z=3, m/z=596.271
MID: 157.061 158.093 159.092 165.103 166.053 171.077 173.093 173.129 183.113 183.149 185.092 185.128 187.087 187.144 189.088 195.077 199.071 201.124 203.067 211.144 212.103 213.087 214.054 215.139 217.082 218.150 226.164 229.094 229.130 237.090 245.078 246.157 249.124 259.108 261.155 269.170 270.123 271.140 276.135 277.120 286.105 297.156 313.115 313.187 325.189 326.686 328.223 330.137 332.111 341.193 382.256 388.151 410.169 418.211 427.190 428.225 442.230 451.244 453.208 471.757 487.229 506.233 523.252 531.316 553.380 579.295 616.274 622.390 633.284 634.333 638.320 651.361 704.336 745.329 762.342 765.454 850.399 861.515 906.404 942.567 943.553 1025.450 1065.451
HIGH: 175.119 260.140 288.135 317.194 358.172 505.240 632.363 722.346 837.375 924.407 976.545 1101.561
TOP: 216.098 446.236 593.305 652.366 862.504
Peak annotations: 593.305 [y5]; 446.236 [y4]; 317.194 [y3]; 722.346 [y6]; 837.375 [y7]; 924.407 [y8]; 175.119 [y1]; 358.172 [b2]; 505.240 [b3]; 1025.450 [y9]; 704.336 [y6-H2O]; 246.157 [y2]; 171.077 [b2-NH3^2]; 762.342 [b5]; 616.274 [b4-NH3]; 428.225 [y4-H2O]; 297.156 [y5^2]; 906.404 [y8-H2O]; 332.111 [internal SDE]; 229.130 [y2-NH3]; 1065.451 [b8]; 487.229 [b3-H2O]; 158.093 [y1-NH3]
Best match: DK[GG]FQETSDEFEAAR
Reliability: firm, 99%
Formula: C75H111N21O30; Theoretical neutral mass: 1785.7806 Da; Intensity explained: 34%; Bonds covered: 11 of 13; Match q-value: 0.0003; Taxon: Homo sapiens

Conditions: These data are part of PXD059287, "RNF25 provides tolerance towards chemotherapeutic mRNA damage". Biological source: Homo sapiens. The study asks how cells tolerate RNA damage caused by the chemotherapeutic nucleoside analogue azacytidine, and identifies RNF25 as a resistance factor and GCN1/GCN2 as mediators of the integrated stress response. Triple-SILAC-labelled HAP1 cells of different genotypes (control AAVS, RNF25, GCN1 or GCN2 knockout) were treated with cytidine or azacytidine for 4 hours. Labels were pooled, and ubiquitylome (diGly) and phosphoproteome enrichments were analysed. Recorded for this sample: strain: HAP1; material: cells; dose: 5 µM; time: 4 hours; extract: diGly (ubiquitin remnant) peptide enrichment. The digesting enzyme was trypsin. Fragmentation: HCD; instrument: Q Exactive Plus.